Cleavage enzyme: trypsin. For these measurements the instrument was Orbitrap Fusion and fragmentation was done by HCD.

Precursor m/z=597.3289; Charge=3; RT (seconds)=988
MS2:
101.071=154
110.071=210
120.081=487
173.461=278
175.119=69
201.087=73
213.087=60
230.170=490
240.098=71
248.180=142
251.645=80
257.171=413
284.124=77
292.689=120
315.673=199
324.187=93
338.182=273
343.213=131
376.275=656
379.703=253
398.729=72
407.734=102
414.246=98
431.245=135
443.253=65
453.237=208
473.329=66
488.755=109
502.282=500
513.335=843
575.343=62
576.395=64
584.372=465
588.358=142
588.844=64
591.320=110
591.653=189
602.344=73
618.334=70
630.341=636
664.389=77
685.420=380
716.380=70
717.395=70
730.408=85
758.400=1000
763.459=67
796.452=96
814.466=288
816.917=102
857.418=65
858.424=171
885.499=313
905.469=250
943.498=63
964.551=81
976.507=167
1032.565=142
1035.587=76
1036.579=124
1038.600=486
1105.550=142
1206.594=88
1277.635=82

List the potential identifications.
(+229.16)-NSAQQFAETAHK(+229.16), probability 0.90

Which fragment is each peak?
m/z 758.400: b5
m/z 513.335: y2
m/z 376.275: y1
m/z 630.341: b4
m/z 502.282: b3
m/z 230.170: cleaved tag
m/z 120.081: F immonium
m/z 584.372: y3
m/z 257.171: y2^2
m/z 685.420: y4
m/z 885.499: y6
m/z 814.466: y5
m/z 905.469: b6
m/z 110.071: H immonium
m/z 591.653: precursor-NH3^3
m/z 976.507: b7
m/z 101.071: Q immonium
m/z 1032.565: y7
m/z 1105.550: b8
m/z 431.245: b2
m/z 343.213: y4^2
m/z 292.689: y3^2
m/z 591.320: precursor-H2O^3
m/z 407.734: y5^2
m/z 796.452: y5-H2O
m/z 1206.594: b9
m/z 730.408: a5
m/z 1277.635: b10
m/z 201.087: AE internal
m/z 602.344: a4
m/z 398.729: y5-H2O^2
m/z 443.253: y6^2

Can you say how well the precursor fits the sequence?
The calculated m/z is 597.3248, so the error is +6.9 ppm.

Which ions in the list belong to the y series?
y1, y2, y3, y4, y5, y6 and y7.